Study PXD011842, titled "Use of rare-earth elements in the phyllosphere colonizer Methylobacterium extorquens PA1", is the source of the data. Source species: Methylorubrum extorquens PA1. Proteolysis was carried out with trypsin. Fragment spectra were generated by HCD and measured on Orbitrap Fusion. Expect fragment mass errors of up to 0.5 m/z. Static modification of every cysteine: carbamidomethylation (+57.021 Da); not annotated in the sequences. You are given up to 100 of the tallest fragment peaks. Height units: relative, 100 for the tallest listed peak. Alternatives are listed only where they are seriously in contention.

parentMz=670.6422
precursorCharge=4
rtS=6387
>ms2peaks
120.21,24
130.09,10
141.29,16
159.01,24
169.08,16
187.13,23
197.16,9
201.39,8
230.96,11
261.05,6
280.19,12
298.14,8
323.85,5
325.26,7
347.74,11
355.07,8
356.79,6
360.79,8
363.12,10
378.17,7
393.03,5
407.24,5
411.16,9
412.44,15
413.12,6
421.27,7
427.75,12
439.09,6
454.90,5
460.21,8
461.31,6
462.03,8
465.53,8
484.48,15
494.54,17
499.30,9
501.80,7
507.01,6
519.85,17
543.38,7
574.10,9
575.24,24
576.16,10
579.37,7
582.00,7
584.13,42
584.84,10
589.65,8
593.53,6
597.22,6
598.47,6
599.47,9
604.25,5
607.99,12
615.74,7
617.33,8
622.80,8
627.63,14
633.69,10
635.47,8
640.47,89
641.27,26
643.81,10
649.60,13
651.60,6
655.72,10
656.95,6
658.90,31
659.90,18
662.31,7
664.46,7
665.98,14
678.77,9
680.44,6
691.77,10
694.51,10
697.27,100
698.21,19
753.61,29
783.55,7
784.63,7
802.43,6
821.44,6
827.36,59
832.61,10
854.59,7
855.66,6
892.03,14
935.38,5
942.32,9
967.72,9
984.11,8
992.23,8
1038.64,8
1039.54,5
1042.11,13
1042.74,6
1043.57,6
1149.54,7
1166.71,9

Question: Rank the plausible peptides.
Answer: GEPVTLTVTEFLILQALAQRPGVVK
Confidence: high

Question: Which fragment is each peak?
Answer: 120.21: Imm-F, 130.09: y(1)-NH3, 169.08: b(2)-H2O, 187.13: b(2), 484.48: b(5) or y(9)^2, 499.30: y(5), 519.85: y(10)^2, 579.37: b(6)-H2O, 584.13: y(11)^2, 640.47: y(12)^2, 680.44: b(7)-H2O, 697.27: y(13)^2, 753.61: y(14)^2, 783.55: y(7), 827.36: y(15)^2, 854.59: y(8), 892.03: y(16)^2, 942.32: y(17)^2, 967.72: y(9), 1038.64: y(10), 1039.54: y(10) iso1, 1042.11: y(19)^2, 1166.71: y(11)

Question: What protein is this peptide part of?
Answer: Transcriptional regulatory protein ChvI (chvI, A0A1S1P5R7), residues 158 to 182.

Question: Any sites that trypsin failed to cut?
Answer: Zero.

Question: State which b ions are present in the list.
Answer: b2.